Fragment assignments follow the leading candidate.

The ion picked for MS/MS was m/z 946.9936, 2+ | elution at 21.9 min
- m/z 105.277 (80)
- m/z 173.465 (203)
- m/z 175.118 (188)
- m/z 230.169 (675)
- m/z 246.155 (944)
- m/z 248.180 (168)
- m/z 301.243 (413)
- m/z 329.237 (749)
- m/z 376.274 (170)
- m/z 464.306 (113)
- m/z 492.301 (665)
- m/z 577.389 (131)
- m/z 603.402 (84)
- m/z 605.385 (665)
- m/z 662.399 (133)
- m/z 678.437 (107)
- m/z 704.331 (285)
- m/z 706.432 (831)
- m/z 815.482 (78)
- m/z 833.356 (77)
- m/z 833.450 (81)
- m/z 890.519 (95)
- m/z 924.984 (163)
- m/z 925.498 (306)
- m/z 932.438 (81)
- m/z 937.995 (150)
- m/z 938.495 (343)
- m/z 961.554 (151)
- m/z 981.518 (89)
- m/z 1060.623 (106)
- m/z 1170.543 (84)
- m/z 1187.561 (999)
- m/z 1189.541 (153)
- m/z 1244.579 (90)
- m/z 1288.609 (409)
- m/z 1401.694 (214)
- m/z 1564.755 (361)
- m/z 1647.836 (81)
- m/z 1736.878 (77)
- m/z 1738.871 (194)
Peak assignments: 175.118 y1; 246.155 y2; 704.331 y7; 932.438 y9; 1187.561 y12; 1288.609 y13; 1401.694 y14; 1564.755 y15; 329.237 b1; 492.301 b2; 605.385 b3; 706.432 b4; 890.519 b6; 961.554 b7; 1060.623 b8; 1647.836 b14; 1170.543 y12-NH3; 301.243 a1; 464.306 a2; 577.389 a3; 678.437 a4; 937.995 prec-H2O++; 230.169 tag ion
Proposed peptides:
#1 [TMT6plex]-VYLTPSAVEGTANDAR (near certain, 99%)
Modified residues: a TMT 6/10/11-plex tag on the N-terminus
Molecular formula: C79[13C]4H134N21[15N]O28
Monoisotopic mass: 1891.9842 Da
Mass error: -6.1 ppm
Explained intensity: 77%
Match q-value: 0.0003
Species: Chaetomium thermophilum
Order not shown by the fragments: P5-S6, G10-D14

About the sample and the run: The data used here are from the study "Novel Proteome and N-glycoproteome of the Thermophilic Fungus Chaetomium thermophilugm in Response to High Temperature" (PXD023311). This one is from Thermochaetoides thermophila. Sample conditions: strain: CGMCC 3.17990; material: mycelium; medium: CCM medium; time: 3 days growth; temperature: 30, 50 and 55 °C mixed in one TMT set; fraction: 17. The enzyme used for digestion was trypsin. Fragmentation was carried out by HCD, with Q Exactive Plus as the instrument.